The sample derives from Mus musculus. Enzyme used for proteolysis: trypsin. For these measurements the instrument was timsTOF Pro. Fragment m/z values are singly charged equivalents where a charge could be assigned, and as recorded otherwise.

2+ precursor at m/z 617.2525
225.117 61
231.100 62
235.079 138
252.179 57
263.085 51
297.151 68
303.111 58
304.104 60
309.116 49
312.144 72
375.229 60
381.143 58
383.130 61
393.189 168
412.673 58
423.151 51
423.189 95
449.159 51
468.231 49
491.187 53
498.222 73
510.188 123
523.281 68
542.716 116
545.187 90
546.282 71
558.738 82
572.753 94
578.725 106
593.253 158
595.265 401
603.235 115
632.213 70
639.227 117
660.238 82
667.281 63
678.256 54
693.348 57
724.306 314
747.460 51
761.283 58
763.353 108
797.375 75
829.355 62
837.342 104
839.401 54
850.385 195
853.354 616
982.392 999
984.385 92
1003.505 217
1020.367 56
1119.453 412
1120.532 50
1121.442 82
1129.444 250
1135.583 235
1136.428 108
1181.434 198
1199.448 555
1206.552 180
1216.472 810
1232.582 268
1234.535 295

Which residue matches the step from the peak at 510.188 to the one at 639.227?
The observed gap, 129.039, agrees with the residue mass of glutamate (E), 129.043.

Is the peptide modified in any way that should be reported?
The answer is no.

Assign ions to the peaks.
393.189 [y3], 595.265 [y5], 724.306 [y6], 853.354 [y7], 982.392 [y8], 1119.453 [y9], 381.143 [b3], 510.188 [b4], 639.227 [b5], 235.079 [b2-NH3]

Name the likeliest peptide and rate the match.
- NHEEEMASMR	very strong, 99%

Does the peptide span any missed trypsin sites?
Missed cleavages: none.

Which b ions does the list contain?
b3, b4 and b5.

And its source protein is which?
Keratin, type I cytoskeletal 14 (Krt14, Q61781), residues 258 to 267.

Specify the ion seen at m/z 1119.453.
That peak, m/z 1119.453, is y9: the last 9 residues (HEEEMASMR), charge 1+.